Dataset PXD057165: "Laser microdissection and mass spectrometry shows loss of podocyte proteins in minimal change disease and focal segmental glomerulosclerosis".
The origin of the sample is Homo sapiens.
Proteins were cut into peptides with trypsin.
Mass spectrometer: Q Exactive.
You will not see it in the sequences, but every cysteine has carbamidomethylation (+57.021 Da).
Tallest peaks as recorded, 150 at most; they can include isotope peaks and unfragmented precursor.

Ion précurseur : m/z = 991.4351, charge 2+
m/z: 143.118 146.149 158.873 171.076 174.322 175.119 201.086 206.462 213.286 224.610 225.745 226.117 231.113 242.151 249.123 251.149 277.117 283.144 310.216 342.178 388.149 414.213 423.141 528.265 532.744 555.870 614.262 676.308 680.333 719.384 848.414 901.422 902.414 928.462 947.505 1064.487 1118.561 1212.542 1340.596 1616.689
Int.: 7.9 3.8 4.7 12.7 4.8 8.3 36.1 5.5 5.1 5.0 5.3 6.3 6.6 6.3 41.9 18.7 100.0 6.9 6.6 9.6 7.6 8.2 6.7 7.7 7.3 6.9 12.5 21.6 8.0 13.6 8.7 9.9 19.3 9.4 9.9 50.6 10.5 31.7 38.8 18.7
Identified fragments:
- 201.086: y2-H2O
- 251.149: b2
- 414.213: b3
- 532.744: b8²⁺
- 676.308: b5
- 901.422: b7
- 1064.487: b8
- 1340.596: b10
- 1616.689: b12
Matches:
#1 IHYFDPQYFEFEFEA - 99%
Mods: none | Formula: C98H120N18O27 | Monoisotopic mass: 1980.8570 Da | Bonds covered: 7 of 14 | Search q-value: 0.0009 | Protein's organism: Homo sapiens | Order not fixed by the main ion series: I1-H2, F4-D5, P6-Q7, F9-E10, F11-E12, F13-A15